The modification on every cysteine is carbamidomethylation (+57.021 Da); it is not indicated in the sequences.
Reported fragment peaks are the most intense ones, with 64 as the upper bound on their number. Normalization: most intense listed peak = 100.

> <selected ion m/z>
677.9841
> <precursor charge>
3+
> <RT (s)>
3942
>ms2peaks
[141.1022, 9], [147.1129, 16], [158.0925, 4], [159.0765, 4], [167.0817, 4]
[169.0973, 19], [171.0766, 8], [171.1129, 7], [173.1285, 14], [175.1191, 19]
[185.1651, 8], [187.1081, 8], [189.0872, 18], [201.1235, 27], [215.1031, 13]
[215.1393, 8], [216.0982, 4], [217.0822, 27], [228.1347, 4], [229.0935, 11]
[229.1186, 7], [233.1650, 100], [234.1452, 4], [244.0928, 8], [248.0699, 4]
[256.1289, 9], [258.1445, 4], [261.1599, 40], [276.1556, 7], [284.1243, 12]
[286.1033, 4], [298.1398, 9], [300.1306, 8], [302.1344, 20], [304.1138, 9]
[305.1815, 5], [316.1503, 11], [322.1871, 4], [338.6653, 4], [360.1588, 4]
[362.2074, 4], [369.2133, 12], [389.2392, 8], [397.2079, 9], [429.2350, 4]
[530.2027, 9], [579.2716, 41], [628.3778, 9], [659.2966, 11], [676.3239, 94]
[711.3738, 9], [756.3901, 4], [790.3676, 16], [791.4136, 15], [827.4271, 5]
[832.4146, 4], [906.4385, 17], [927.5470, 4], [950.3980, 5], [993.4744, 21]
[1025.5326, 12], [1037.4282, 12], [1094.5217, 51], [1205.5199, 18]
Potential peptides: {"VDSLLNNAPASCNPPCFR": 0.99}
PTMs: only the fixed ones
Elemental formula: C85H134N26O28S2
Calculated mass: 2030.9302 Da
Share of listed intensity explained: 39%
Bond coverage: 11 of 17
Neutral mass: 2030.930 Da
Order taken from the database: V1-D2, L4-N7, P9-A10, P15-C16
Fragment assignments:
158.0925	y1-NH3
175.1191	y1
187.1081	a2
215.1031	b2
256.1289	int PAS
284.1243	b3-H2O
298.1398	int DSL-H2O
300.1306	int NNA
302.1344	b3
316.1503	int DSL
322.1871	y2
338.6653	y5++
397.2079	b4-H2O
429.2350	int DSLL
530.2027	int PASCN
579.2716	y4
659.2966	y5-NH3
676.3239	y5
756.3901	b7
790.3676	y6
827.4271	b8
950.3980	y7
1037.4282	y8
1205.5199	y10

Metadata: Digestion: trypsin. The instrument used was Q Exactive.